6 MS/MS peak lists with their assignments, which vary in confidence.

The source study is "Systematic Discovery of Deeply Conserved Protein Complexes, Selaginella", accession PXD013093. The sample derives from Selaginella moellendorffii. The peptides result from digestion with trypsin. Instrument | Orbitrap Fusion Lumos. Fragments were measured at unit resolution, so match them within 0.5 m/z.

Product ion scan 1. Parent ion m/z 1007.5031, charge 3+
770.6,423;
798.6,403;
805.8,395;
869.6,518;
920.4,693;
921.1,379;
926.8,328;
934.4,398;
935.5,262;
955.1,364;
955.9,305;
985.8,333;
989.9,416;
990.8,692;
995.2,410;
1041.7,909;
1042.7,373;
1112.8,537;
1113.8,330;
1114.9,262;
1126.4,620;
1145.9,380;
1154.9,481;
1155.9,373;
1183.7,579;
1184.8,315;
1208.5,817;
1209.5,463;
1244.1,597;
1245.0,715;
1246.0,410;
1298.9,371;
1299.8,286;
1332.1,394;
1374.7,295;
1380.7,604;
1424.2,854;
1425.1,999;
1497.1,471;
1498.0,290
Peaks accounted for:
- 1041.7: b12+ or y8+
- 990.8: y18++ or b22++
- 1126.4: y21++
- 1183.7: y10+
- 1112.8: y9+
- 869.6: b10+
- 1154.9: b13+
- 770.6: b9+
- 798.6: y6+
- 934.4: y17++
- 805.8: b18++
- 1155.9: b13+ M+1
- 1298.9: y11+
- 955.1: b21++
- 1113.8: y9+ M+1
- 926.8: y7+
- 1184.8: y10+ M+1
- 1299.8: y11+ M+1
Candidate: AGSEAGALLVDGLGDGILLDAADQDFDFVR
ID confidence: high
Modified residues: none
Bonds covered: 9 of 29
Observed mass: 3019.487 Da
Order not fixed by the main ion series: A1-L9, D11-L13, G14-L18, A22-D23, D25-R30

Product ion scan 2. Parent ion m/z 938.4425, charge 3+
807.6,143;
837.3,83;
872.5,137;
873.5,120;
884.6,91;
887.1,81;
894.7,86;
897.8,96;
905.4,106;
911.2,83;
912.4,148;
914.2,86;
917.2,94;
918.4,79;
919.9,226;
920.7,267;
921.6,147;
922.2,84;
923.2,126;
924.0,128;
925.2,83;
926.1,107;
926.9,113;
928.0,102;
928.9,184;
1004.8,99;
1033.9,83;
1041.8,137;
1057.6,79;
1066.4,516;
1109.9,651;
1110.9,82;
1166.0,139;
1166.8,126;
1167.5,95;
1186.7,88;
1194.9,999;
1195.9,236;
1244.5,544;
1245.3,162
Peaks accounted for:
- 1194.9: y23++
- 1109.9: y21++
- 1244.5: y24++
- 1066.4: y20++
- 1166.0: y22++
- 872.5: y16++
- 884.6: b10+
Candidate: GVAVVGISSNSVATHPEDGPQM(ox)MAEDAK
ID confidence: low
Lower-ranked matches: GVAVVGISSNSVATHPEDGPQMM(ox)AEDAK - low
Observed mass: 2812.306 Da

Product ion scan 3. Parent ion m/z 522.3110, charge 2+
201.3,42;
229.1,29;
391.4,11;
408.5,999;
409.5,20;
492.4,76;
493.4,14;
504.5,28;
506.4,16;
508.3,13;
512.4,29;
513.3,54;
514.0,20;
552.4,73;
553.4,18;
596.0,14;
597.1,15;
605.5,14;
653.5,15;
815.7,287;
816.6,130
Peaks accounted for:
- 408.5: y7++
- 815.7: y7+
- 816.6: y7+ M+1
- 492.4: y4+
- 552.4: b5+
- 513.3: parent-H2O++
- 201.3: a2+
- 229.1: b2+
- 553.4: b5+ M+1
- 653.5: b6+
- 493.4: y4+ M+1
- 391.4: y3+
Candidate: DIPLLTPFK
ID confidence: very high
Modified residues: none
Bonds covered: 3 of 8
Observed mass: 1042.607 Da
Order not fixed by the main ion series: D1-I2, P3-L5, P7-K9

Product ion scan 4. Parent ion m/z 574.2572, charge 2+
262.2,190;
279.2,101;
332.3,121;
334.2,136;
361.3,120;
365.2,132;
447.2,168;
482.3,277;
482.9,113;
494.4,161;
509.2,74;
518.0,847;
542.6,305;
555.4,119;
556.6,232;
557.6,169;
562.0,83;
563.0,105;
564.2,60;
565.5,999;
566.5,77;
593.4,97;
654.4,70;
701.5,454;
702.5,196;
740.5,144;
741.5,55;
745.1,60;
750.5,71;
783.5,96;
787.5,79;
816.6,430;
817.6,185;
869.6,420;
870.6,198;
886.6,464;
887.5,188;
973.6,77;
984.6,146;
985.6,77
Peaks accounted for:
- 565.5: parent-H2O++
- 518.0: y9++
- 886.6: b8+
- 701.5: y6+
- 816.6: y7+
- 482.3: y8++
- 702.5: y6+ M+1
- 262.2: y2+
- 887.5: b8+ M+1
- 817.6: y7+ M+1
- 447.2: b4+
- 332.3: b3+
- 361.3: y3+
- 787.5: b7+
- 973.6: b9+
Candidate: (ac)-AAM(ox)DPDQVSR
ID confidence: very high
Modified residues: acetylation on the N-terminus and oxidation on M3
Bonds covered: 7 of 9
Observed mass: 1146.500 Da
Order not fixed by the main ion series: P5-Q7

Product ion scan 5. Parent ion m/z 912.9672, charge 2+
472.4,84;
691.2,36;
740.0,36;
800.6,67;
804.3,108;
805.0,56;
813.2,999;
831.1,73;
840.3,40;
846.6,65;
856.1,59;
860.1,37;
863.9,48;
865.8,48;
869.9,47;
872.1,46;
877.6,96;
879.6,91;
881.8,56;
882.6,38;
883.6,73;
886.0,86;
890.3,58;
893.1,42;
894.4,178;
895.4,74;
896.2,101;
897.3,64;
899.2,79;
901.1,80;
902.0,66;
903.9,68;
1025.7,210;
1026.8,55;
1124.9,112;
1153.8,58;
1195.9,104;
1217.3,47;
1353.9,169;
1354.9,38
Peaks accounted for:
- 813.2: y15++
- 1025.7: y9+
- 1353.9: b13+
- 1124.9: y10+
- 804.3: y15-H2O++
- 1195.9: y11+
- 472.4: y4+
- 800.6: b8+
- 1026.8: y9+ M+1
- 863.9: y16++
- 1354.9: b13+ M+1
- 691.2: y13++
Candidate: VTPFGQAVSSNQHPVEK
ID confidence: very high
Modified residues: none
Bonds covered: 7 of 16
Observed mass: 1823.920 Da
Order not fixed by the main ion series: P3-F4, G5-Q6, S9-H13, P14-K17

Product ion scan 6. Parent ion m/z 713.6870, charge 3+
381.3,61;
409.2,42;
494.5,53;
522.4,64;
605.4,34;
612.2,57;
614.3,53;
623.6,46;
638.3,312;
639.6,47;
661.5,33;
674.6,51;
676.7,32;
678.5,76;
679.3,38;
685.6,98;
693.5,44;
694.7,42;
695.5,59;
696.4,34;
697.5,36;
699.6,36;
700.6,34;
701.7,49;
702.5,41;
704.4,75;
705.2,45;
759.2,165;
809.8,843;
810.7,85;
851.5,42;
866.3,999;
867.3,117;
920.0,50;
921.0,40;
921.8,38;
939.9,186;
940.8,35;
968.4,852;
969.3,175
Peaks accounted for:
- 866.3: y15++
- 968.4: y17++
- 809.8: y14++
- 939.9: y16++
- 759.2: y13++
- 685.6: y12++
- 522.4: b5+
- 409.2: b4+
Candidate: GFGFITFDTEEAVDNVLHK
ID confidence: high
Modified residues: none
Bonds covered: 6 of 18
Observed mass: 2138.039 Da
Order not fixed by the main ion series: G1-F2, D8-K19